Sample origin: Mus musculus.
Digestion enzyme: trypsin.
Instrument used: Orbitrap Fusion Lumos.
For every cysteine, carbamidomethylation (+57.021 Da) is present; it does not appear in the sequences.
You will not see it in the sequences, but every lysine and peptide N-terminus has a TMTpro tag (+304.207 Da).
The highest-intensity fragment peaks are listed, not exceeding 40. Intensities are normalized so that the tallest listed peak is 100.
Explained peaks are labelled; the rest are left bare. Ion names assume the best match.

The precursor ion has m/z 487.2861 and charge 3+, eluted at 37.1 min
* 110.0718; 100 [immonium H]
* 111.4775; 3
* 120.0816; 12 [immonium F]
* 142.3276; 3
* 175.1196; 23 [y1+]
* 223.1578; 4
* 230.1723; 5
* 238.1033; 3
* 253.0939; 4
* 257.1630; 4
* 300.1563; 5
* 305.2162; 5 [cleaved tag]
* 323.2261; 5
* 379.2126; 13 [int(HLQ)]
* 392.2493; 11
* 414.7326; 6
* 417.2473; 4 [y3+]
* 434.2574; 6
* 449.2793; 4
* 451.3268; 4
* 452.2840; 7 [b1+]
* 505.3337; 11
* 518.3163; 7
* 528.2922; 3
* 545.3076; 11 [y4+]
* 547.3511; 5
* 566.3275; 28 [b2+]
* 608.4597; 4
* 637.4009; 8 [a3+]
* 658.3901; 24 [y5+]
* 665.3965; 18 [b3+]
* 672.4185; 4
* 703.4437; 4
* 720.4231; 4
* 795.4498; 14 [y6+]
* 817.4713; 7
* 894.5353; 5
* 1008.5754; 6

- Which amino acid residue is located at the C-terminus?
  Arginine, R.

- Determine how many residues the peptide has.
  Residue count: 9.

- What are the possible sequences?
  FNVHLQLER
Est. probability: 99%

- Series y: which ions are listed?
  y1, y3, y4, y5 and y6.

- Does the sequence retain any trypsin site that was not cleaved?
  No.

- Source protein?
  Vacuolar protein sorting 13D (Vps13d, B1ART2), residues 853 to 861.

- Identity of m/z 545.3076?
  The peak at m/z 545.3076 is the ion y4+, which here means the last 4 residues (QLER), charge 1+.